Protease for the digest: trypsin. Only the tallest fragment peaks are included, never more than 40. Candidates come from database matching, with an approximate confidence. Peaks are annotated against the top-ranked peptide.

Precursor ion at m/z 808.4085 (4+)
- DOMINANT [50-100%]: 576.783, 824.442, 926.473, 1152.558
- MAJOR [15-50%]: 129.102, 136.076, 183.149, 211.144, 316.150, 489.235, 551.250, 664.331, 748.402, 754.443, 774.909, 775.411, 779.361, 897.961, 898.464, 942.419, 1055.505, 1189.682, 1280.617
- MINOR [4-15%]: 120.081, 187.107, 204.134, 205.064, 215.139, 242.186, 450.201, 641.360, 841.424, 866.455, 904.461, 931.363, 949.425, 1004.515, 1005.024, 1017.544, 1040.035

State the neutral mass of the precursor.
3229.605 Da, which is the difference m/z − 1.00728 multiplied by 4.

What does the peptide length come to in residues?
The peptide has 31 residues.

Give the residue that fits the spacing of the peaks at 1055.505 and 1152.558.
The gap is 97.053, which matches proline (P), residue mass 97.053.

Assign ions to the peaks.
y2 +GK at 204.13, y4 +MD at 450.20, y5 +T at 551.25, y6 +L at 664.33, y7 +D at 779.36, y8 +Y at 942.42, y9 +L at 1055.51, y10 +P at 1152.56, y10++ at 576.78, y12 +GA at 1280.62, b2 +LK at 242.19, b6 at 641.36, b7 +I at 754.44, b15++ at 774.91, b16++ +V at 824.44, b17++ +M[Oxidation] at 897.96, b18++ +G at 926.47, b20++ +VG at 1004.52, b21++ +A at 1040.04, y1-H2O at 129.10, y2-NH3 at 187.11, internal-IP-CO at 183.15, internal-M[Oxidation]G at 205.06, internal-IP at 211.14, internal-LT at 215.14, internal-PLYD at 489.24, immonium F at 120.08, immonium Y at 136.08, b15++ M+1 at 775.41, b17++ M+1 at 898.46, b20++ M+1 at 1005.02

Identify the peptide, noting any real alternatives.
LKNAVDIPGFDHALGVM[Oxidation]GVGAPLYDLTMDGK
Conf.: 0.99

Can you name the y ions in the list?
y2, y4, y5, y6, y7, y8, y9, y10 and y12.

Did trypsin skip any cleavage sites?
1, namely after K2.